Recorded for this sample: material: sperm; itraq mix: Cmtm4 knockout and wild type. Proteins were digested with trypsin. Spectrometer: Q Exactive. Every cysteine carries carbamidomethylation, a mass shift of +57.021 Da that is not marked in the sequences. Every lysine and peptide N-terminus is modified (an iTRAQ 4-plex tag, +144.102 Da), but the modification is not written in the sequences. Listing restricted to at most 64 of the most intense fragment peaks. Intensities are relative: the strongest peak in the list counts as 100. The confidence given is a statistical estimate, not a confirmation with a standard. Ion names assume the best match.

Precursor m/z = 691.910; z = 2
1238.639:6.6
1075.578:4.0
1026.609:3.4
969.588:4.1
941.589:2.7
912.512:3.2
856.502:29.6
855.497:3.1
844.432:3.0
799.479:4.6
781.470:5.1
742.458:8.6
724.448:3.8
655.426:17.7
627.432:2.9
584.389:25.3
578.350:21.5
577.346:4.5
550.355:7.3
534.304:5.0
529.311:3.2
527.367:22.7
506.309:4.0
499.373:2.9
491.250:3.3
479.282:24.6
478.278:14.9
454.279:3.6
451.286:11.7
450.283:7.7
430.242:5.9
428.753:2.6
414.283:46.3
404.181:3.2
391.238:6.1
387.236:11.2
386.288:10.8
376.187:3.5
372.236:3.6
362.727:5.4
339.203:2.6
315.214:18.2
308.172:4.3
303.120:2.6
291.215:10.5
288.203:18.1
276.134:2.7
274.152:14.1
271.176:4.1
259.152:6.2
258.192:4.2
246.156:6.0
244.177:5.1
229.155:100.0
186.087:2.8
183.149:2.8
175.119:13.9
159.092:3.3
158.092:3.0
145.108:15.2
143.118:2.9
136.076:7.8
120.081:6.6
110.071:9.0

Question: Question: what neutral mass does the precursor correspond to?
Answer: Using (m/z − 1.00728) × 2, the mass is 1381.805 Da.

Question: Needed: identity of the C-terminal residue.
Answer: Residue: leucine or isoleucine (L/I).

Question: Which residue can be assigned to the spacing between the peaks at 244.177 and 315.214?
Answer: A gap of 71.037 fits alanine (A), residue mass 71.037.

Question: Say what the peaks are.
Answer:
y2: 229.155
b3: 414.283
b9: 856.502
b5: 584.389
b4: 527.367
b2: 315.214
b6: 655.426
cleaved tag: 145.108
a3: 386.288
b7: 742.458
b8-H2O: 781.470
b1: 244.177
b8: 799.479
b10: 969.588
b7-H2O: 724.448
b11: 1026.609
internal GQ-CO: 158.092
a4: 499.373
a6: 627.432
internal GQ: 186.087
a10: 941.589
y3-H2O: 339.203

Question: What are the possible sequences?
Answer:
1. VAVLGASGGIGQPL, 0.99

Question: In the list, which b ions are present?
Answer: b1, b2, b3, b4, b5, b6, b7, b8, b9, b10 and b11.